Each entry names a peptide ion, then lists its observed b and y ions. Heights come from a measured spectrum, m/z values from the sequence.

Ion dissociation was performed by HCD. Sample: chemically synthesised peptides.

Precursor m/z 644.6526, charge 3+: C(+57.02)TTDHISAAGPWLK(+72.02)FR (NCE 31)
175.119	278	y1
261.655	26	y3(2+)
322.187	338	y2
411.237	8	y5(2+)
459.763	541	y6(2+)
488.274	208	y7(2+)
507.719	10	b10(2+)
522.303	473	y3
523.793	20	y8(2+)
635.388	999	y4
705.827	24	b13(2+)
821.467	739	y5
835.936	26	y14(2+)
879.419	150	b15(2+)
886.372	8	b8
918.520	344	y6
957.409	53	b9
975.541	445	y7
1014.431	333	b10
1046.578	81	y8
1117.615	38	y9
1204.647	100	y10

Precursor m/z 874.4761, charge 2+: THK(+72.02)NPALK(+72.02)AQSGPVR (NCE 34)
175.119	85	y1
239.114	741	b2
428.262	41	y4
439.230	502	b3
515.294	49	y5
553.273	202	b4
598.343	47	y11(2+)
643.352	67	y6
714.389	132	y7
721.363	42	b6
823.952	52	y14(2+)
834.447	41	b7
914.505	242	y8
1027.589	149	y9
1034.563	29	b8
1098.627	82	y10
1195.679	999	y11
1309.722	659	y12
1320.691	30	b11
1509.838	492	y13

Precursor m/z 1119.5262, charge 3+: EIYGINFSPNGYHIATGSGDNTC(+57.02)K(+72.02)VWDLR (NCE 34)
175.119	500	y1
243.134	397	b2
288.203	999	y2
403.230	199	y3
463.219	264	b4
589.309	192	y4
688.378	182	y5

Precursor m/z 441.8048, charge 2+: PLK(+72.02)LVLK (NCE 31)
147.113	999	y1
211.144	312	b2
260.197	433	y2
262.676	10	b4(2+)
336.736	7	y5(2+)
359.265	233	y3
393.278	74	y6(2+)
411.260	480	b3
472.349	181	y4
524.344	583	b4
623.413	380	b5
672.465	771	y5
736.497	94	b6
785.549	728	y6

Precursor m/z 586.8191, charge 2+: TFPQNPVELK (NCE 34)
147.113	320	y1
249.123	185	b2
260.197	235	y2
346.176	27	b3
389.239	74	y3
462.761	787	y8(2+)
585.361	511	y5
699.404	551	y6
827.462	272	y7
924.515	999	y8

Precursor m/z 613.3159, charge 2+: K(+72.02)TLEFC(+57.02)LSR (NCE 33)
175.119	999	y1
262.151	376	y2
302.171	775	b2
375.235	271	y3
415.255	384	b3
544.298	173	b4
851.397	113	b6

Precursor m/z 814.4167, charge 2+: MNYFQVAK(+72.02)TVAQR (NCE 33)
175.119	143	y1
246.091	771	b2
303.178	78	y2
374.215	194	y3
409.154	395	b3
473.283	125	y4
556.222	43	b4
574.331	273	y5
684.281	41	b5
774.447	351	y6
783.349	32	b6
845.484	999	y7
854.387	10	b7
944.552	731	y8
1072.611	755	y9
1219.679	554	y10
1382.743	179	y11
1496.786	25	y12

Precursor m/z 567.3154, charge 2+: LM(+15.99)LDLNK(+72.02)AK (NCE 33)
147.113	82	y1
218.150	75	y2
261.127	354	b2
374.211	33	b3
418.266	125	y3
437.256	6	y7(2+)
458.744	10	b7(2+)
489.238	43	b4
510.773	38	y8(2+)
532.309	176	y4
645.393	293	y5
716.365	6	b6
760.420	463	y6
873.504	999	y7
1020.539	104	y8